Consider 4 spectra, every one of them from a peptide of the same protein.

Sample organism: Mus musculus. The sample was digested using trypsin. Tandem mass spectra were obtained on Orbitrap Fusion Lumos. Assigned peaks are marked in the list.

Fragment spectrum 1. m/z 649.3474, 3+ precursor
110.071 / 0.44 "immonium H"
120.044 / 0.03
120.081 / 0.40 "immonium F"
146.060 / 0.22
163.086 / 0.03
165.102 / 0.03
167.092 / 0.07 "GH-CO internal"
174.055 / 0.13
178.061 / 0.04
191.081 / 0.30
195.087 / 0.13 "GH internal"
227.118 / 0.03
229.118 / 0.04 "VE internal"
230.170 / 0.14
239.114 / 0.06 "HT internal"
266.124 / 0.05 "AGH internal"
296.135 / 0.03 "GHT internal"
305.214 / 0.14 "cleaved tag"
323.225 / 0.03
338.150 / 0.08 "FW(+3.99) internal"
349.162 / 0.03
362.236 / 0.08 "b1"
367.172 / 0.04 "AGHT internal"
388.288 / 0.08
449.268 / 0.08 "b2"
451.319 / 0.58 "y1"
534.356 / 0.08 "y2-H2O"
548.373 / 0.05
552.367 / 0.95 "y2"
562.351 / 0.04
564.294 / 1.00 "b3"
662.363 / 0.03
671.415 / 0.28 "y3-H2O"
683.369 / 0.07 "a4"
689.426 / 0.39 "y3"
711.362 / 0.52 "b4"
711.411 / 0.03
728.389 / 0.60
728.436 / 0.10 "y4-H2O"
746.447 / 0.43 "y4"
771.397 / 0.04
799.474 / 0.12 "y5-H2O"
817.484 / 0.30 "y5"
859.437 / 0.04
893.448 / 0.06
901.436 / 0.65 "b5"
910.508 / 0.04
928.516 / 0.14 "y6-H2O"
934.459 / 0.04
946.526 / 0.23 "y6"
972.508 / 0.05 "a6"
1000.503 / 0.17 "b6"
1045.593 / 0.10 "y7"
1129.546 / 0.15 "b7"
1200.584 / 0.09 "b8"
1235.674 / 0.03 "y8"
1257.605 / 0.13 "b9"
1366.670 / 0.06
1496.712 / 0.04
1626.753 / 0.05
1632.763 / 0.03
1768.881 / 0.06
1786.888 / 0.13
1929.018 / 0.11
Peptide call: (+304.21)-GSDFW(+3.99)VEAGHTK(+304.21)
P(correct): 0.90

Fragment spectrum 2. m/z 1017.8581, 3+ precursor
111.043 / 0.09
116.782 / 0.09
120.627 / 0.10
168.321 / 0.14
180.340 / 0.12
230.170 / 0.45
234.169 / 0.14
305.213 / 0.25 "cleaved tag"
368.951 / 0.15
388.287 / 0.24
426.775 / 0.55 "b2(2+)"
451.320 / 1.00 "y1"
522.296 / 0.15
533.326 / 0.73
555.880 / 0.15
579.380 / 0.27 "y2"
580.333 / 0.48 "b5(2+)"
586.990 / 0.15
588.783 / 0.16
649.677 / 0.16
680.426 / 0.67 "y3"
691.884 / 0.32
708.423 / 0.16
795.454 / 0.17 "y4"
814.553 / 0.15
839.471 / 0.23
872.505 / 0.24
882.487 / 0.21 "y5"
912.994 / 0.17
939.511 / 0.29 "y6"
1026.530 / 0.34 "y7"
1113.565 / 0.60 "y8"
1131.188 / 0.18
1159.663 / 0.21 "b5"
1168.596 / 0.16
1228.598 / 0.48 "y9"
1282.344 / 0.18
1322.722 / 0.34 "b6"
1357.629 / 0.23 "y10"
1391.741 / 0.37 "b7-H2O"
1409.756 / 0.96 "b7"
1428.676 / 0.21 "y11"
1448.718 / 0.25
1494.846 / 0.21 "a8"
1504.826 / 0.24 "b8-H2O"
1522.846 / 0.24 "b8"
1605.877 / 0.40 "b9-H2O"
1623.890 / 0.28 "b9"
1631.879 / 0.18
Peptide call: (+304.21)-K(+304.21)DSGYYSLTAEN(+0.98)SSGSDTQK(+304.21)
P(correct): 0.99

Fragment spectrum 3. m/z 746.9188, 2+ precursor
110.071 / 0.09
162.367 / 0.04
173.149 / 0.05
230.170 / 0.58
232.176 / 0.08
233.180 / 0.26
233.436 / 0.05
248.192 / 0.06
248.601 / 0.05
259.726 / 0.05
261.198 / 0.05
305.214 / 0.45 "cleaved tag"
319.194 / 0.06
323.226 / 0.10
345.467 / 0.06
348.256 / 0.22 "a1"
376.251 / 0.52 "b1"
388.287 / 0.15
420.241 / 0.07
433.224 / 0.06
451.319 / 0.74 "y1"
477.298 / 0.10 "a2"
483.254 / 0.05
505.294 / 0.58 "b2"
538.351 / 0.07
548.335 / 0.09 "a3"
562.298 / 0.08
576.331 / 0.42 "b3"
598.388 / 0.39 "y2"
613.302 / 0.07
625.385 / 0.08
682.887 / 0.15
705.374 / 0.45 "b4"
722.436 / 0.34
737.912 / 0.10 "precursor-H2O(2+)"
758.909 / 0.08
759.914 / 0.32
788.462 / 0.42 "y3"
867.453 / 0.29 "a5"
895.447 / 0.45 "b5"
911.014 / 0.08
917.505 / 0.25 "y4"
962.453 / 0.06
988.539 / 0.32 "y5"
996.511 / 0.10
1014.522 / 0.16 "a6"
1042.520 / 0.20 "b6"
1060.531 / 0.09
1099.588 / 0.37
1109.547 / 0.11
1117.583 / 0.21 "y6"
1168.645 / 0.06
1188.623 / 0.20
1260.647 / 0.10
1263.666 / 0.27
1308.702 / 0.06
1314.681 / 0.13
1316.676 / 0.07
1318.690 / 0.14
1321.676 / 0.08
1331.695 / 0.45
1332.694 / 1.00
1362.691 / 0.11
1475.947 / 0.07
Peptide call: (+304.21)-AEAEW(+3.99)FK(+304.21)
P(correct): 0.90

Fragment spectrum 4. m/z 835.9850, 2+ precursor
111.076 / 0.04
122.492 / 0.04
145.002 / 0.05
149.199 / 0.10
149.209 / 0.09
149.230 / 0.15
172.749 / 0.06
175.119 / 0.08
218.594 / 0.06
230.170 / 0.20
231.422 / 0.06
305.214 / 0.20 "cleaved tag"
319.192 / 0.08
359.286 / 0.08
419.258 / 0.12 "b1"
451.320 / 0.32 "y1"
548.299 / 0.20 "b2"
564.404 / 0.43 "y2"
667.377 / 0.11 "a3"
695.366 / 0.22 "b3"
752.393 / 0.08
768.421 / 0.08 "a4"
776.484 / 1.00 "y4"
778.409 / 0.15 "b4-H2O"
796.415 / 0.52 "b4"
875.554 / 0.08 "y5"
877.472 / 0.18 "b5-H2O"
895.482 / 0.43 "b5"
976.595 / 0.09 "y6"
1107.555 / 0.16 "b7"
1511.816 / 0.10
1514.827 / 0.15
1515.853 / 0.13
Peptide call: (+304.21)-NEFTVPDLK(+304.21)
P(correct): 0.99

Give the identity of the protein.
Titin (Ttn, A2ASS6).